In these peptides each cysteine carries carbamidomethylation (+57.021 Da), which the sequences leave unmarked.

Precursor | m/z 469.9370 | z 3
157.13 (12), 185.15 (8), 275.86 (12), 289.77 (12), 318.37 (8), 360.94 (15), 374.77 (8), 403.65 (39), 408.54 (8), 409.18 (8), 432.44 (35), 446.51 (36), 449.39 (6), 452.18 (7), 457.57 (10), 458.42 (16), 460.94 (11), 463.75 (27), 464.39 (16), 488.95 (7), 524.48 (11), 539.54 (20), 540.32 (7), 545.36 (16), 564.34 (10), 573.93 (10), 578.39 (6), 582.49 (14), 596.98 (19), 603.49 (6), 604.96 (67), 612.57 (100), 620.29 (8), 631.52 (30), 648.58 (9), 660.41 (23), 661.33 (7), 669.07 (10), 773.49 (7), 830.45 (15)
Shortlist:
1. ALKQHGLDLAVDK (99%)
Molecular formula: C62H106N18O19 | Monoisotopic mass: 1406.7882 Da | Mass error: +0.7 ppm | Intensity explained: 57% | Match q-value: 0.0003 | Observed mass: 1406.789 Da | Peptide ends: one end was not made by the enzyme | Order not shown by the fragments: K3-H5
Peak annotations:
  157.13 a2 or b3++
  185.15 b2
  289.77 b5++
  318.37 b6++
  374.77 b7++
  408.54 y11+++
  432.44 b8++
  446.51 y12+++
  488.95 b9++
  524.48 b10++
  539.54 y10-H2O++
  545.36 y5
  573.93 b11++
  578.39 b5
  603.49 y11-H2O++
  612.57 y11++
  631.52 b12++
  660.41 y6
  661.33 y6 M+1
  669.07 y12++
  773.49 y7
  830.45 y8

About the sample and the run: For these measurements the instrument was Orbitrap Fusion ETD and fragmentation was done by CID. Fragments were measured at unit resolution, so match them within 0.5 m/z. The sample consists of synthetic peptides.